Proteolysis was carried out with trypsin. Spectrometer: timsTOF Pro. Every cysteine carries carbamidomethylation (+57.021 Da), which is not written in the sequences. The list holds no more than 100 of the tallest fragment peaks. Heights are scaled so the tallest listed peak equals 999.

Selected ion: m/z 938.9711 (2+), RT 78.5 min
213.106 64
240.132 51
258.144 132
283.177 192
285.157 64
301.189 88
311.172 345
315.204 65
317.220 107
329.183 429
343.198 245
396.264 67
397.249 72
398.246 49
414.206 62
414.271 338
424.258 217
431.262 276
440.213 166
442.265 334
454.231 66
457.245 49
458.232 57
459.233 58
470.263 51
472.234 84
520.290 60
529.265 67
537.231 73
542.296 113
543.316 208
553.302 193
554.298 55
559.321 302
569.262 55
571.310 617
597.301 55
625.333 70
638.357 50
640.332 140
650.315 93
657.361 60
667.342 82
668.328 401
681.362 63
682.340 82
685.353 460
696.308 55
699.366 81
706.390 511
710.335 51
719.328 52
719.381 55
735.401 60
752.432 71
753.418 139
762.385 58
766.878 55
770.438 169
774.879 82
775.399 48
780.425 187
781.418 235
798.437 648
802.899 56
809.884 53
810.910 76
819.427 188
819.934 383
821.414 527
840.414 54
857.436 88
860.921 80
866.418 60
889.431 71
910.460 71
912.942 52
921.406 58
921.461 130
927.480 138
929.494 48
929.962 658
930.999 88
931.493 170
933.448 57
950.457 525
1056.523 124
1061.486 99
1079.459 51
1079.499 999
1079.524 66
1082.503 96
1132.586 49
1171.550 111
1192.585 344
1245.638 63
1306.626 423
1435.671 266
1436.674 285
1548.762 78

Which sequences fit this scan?
- VGTAIENIEEDFQNGLK (99%)

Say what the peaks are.
b_3-H2O = 240.132, b_3 = 258.144, int(NGL) = 285.157, a_4 = 301.189, b_4-H2O = 311.172, y_3 = 317.220, b_4 = 329.183, int(GTAI) = 343.198, a_5 = 414.271, b_5-H2O = 424.258, y_4 = 431.262, b_5 = 442.265, int(IENI) = 470.263, y_5-NH3 = 542.296, a_6 = 543.316, b_6-H2O = 553.302, y_5 = 559.321, b_6 = 571.310, a_7 = 657.361, b_7-H2O = 667.342, b_7-NH3 = 668.328, b_7 = 685.353, y_6 = 706.390, a_8 = 770.438, y_13²⁺ = 774.879, b_8-H2O = 780.425, b_8-NH3 = 781.418, b_8 = 798.437, y_7 = 821.414, y_15²⁺ = 860.921, y_16²⁺ = 889.431, b_9-NH3 = 910.460, b_9 = 927.480, prec-H2O²⁺ = 929.962, y_8 = 950.457, b_10 = 1056.523, y_9-H2O = 1061.486, y_9 = 1079.499, b_11 = 1171.550, y_10 = 1192.585, y_11 = 1306.626, y_12 = 1435.671, y_12 isotope = 1436.674, y_13 = 1548.762

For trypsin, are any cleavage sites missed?
No missed cleavages.

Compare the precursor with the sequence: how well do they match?
The calculated m/z equals 938.9680; accordingly, the error equals +3.3 ppm.

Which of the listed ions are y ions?
y3, y4, y5, y6, y7, y8, y9, y10, y11, y12, y13, y15 and y16.

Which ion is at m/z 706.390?
The m/z 706.390 peak is y_6, meaning the last 6 residues (FQNGLK), charge 1+.